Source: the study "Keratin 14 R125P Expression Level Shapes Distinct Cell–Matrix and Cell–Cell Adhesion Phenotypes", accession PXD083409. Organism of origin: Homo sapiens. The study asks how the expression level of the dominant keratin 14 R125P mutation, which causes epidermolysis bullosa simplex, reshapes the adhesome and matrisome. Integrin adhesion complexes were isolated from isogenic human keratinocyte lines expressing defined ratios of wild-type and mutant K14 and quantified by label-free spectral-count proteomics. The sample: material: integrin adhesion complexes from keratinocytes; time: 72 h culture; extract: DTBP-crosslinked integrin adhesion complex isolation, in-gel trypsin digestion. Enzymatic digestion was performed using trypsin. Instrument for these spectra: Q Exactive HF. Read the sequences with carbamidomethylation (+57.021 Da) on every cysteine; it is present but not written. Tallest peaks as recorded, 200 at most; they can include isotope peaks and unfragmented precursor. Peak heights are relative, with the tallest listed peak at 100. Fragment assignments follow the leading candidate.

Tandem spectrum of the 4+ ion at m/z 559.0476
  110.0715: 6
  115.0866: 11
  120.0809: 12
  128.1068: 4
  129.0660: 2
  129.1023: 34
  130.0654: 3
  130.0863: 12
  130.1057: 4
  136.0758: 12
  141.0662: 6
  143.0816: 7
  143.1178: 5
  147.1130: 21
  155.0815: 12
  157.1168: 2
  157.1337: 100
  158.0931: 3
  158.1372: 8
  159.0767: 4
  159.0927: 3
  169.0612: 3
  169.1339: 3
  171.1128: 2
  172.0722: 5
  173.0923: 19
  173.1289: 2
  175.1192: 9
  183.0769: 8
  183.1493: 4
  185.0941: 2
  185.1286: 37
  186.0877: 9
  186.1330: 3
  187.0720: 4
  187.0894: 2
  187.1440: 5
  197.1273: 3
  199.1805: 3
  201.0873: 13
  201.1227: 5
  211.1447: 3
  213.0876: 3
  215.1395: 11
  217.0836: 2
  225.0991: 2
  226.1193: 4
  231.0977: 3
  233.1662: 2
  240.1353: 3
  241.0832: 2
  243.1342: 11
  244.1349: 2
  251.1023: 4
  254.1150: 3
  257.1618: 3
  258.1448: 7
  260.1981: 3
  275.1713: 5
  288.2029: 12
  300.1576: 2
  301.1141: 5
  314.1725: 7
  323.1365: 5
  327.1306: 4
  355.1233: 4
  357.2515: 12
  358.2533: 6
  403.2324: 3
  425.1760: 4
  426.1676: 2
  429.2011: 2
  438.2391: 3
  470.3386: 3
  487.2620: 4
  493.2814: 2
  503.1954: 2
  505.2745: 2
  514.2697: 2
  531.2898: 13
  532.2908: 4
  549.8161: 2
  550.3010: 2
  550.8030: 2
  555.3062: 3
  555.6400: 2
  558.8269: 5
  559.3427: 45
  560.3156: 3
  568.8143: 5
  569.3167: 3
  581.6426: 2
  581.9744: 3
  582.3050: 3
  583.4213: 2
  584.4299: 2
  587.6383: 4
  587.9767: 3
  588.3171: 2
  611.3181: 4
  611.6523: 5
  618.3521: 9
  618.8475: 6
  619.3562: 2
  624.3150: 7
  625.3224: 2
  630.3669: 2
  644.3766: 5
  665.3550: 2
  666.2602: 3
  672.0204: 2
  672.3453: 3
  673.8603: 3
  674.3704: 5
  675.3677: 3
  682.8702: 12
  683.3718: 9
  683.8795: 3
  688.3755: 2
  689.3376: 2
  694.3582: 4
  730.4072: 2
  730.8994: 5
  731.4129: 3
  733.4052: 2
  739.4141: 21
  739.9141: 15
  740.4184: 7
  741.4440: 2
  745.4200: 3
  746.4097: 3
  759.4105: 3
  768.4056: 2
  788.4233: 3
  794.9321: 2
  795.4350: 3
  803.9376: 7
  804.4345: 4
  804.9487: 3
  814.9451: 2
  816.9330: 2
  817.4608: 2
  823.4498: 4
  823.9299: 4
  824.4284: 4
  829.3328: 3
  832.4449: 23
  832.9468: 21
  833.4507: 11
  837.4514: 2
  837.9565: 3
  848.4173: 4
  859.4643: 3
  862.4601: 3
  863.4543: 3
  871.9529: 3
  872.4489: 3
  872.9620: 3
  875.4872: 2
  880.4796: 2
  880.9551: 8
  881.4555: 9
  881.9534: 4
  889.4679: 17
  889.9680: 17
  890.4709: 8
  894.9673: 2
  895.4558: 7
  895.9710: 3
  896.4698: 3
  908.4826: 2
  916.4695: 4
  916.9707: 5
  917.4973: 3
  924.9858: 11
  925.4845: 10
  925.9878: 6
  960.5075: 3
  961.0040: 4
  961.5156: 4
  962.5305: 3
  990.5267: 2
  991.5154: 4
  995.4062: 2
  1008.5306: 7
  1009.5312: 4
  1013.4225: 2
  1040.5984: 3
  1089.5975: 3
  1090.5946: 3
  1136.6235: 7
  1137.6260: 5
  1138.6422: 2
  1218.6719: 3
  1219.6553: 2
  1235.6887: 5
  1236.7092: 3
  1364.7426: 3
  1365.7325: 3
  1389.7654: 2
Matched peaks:
y1 +K 147.1130
y2 +Q 275.1713
y3 +Y 438.2391
y4 +W 624.3150
y6 +RD 895.4558
y7 +I 1008.5306
y8 +K 1136.6235
y8^2 568.8143
y9 +V 1235.6887
y9^2 618.3521
y10 +E 1364.7426
y10^2 682.8702
y11^2 +L 739.4141
y11^3 493.2814
y12^2 +E 803.9376
y13^2 +G 832.4449
y13^3 555.3062
y14^2 +N 889.4679
y15^2 +A 924.9858
y16^2 +A 960.5075
b2 +AL 185.1286
b3 +E 314.1725
y1-H2O 129.1023
y1-NH3 130.0863
y2-H2O 257.1618
y2-NH3 258.1448
y7-H2O 990.5267
y7-NH3 991.5154
y9-NH3 1218.6719
y10-H2O^2 673.8603
y11-H2O^2 730.4072
y11-NH3^2 730.8994
y12-H2O^2 794.9321
y13-H2O^2 823.4498
y13-NH3^2 823.9299
y14-NH3^2 880.9551
y15-NH3^2 916.4695
a2 157.1337
internal-AA-CO 115.0866
internal-AA 143.0816
internal-AN-CO 158.0931
internal-GE-CO 159.0767
internal-GE-H2O 169.0612
internal-NG 172.0722
internal-EA-CO 173.0923
internal-EA-H2O 183.0769
internal-AN 186.0877
internal-GE 187.0720
internal-EA 201.0873
internal-LE-CO 215.1395
internal-LE 243.1342
internal-GEL 300.1576
internal-NGE 301.1141
internal-GELE 429.2011
imm. Y 136.0758
imm. W 159.0927
y1-H2O isotope 130.1057
a2 isotope 158.1372
b2 isotope 186.1330
internal-AN isotope 187.0894
internal-LE isotope 244.1349
y13^3 isotope 555.6400
y8^2 isotope 569.3167
y4 isotope 625.3224
y10^2 isotope 683.3718
y10^2 2nd isotope 683.8795
y11^2 isotope 739.9141
y11^2 2nd isotope 740.4184
y12-H2O^2 isotope 795.4350
y12^2 isotope 804.4345
y13-NH3^2 isotope 824.4284
y13^2 isotope 832.9468
y13^2 2nd isotope 833.4507
y14-NH3^2 isotope 881.4555
y14-NH3^2 2nd isotope 881.9534
y14^2 isotope 889.9680
y14^2 2nd isotope 890.4709
y15-NH3^2 isotope 916.9707
y15^2 isotope 925.4845
y15^2 2nd isotope 925.9878
y16^2 isotope 961.0040
y7 isotope 1009.5312
y8 isotope 1137.6260
Sequences that fit: {"ALEAANGELEVKIRDWYQK": 0.99}
Mods: none | Elemental formula: C100H157N27O31 | Calculated mass: 2232.1539 Da | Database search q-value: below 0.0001 | Species: Homo sapiens